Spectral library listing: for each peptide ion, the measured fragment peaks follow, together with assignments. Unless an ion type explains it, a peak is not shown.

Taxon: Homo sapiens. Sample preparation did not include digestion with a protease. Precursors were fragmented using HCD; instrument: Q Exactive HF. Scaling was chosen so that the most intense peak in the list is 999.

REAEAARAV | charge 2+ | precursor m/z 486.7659
(72.082,134) [immonium V] (84.045,111) [immonium E-H2O]
(118.087,119) [y1] (189.124,113) [y2]
(392.707,308) [b7(2+)] (428.225,130) [b8(2+)]
(478.252,999) [parent-NH3(2+)] (628.306,168) [b6]
(687.378,133) [y7] (816.418,137) [y8]
Match confidence: confident, 99%

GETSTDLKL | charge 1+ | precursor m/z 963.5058
(84.081,296) [immonium K-NH3] (86.097,269) [immonium L/I]
(171.077,130) [int TS-H2O] (187.072,273) [b2]
(189.087,145) [int TS] (242.187,670) [y2-H2O]
(260.197,999) [y2] (286.103,100) [int STD-H2O]
(288.119,386) [b3] (304.114,320) [int STD]
(357.141,312) [b4-H2O] (373.281,660) [y3]
(375.152,99) [b4] (405.163,496) [int TSTD]
(417.198,106) [int STDL] (458.189,132) [b5-H2O]
(488.308,214) [y4] (573.215,417) [b6-H2O]
(589.357,121) [y5] (591.227,464) [b6]
(676.316,170) [a7] (676.389,118) [y6]
(686.300,333) [b7-H2O] (704.311,324) [b7]
(777.435,150) [y7] (945.493,148) [parent-H2O]
Match confidence: confident, 99%

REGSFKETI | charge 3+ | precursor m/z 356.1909
(74.061,83) [immonium T] (84.045,67) [immonium E-H2O]
(84.081,312) [immonium K-NH3] (86.097,999) [immonium L/I]
(102.055,62) [immonium E] (120.081,210) [immonium F]
(132.102,214) [y1] (286.152,81) [b2]
(343.173,91) [b3] (408.704,171) [b7-H2O(2+)]
(417.709,77) [b7(2+)] (430.205,92) [b4]
(459.229,53) [b8-H2O(2+)] (468.234,99) [b8(2+)]
(549.279,95) [a5] (577.273,142) [b5]
(705.369,39) [b6]
Match confidence: confident, 99%